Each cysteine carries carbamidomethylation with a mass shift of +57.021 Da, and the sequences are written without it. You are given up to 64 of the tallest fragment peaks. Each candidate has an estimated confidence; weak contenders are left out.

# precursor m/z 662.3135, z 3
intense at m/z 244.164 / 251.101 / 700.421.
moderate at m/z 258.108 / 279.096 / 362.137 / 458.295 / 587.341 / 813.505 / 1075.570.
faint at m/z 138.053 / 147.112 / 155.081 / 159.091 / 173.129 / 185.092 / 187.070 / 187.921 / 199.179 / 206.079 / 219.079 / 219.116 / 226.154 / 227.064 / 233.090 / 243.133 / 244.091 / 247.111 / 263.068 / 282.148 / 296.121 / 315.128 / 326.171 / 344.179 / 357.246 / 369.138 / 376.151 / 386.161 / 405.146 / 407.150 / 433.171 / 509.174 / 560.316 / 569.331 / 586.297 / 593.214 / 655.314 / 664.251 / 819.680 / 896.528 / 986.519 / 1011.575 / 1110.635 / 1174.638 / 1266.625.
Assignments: 147.112 (y1 +K), 244.164 (y2 +P), 357.246 (y3 +L), 458.295 (y4 +T), 587.341 (y5 +E), 700.421 (y6 +L), 813.505 (y7 +I), 1075.570 (y9 +DM[+15.9949]), 1174.638 (y10 +V), 279.096 (b2 +DY), 407.150 (b3 +Q), 593.214 (b5 +DA), 664.251 (b6 +A), 226.154 (y2-H2O), 569.331 (y5-H2O), 1110.635 (y10-CH4SO), 251.101 (a2), 187.070 (internal DA), 219.079 (internal AM[+15.9949]), 219.116 (internal M[+15.9949]V-CO), 243.133 (internal LE), 244.091 (internal QD), 247.111 (internal M[+15.9949]V), 258.108 (internal DAA), 263.068 (internal DM[+15.9949]), 315.128 (internal QDA), 326.171 (internal LET-H2O), 344.179 (internal LET), 362.137 (internal M[+15.9949]VD), 376.151 (internal DM[+15.9949]I), 433.171 (internal AM[+15.9949]VD), 509.174 (internal M[+15.9949]VDM[+15.9949])
Assignment: DYQDAAM[+15.9949]VDM[+15.9949]ILETLPK
Assignment confidence: very high, 99%
Formula: C85H137N19O31S2
Calculated mass: 1983.9169 Da
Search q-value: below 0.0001
Protein's organism: Mytilus edulis
Observed mass: 1983.919 Da
Order not shown by the fragments: D1-Y2, D4-A5, D9-M10

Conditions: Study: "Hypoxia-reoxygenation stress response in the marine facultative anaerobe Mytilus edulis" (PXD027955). Sample from Mytilus edulis. Conditions of this sample: material: digestive gland mitochondria; extract: phosphoprotein enrichment; treatment: normoxic control. Peptides were produced with trypsin as the protease. Spectra were acquired on Q Exactive.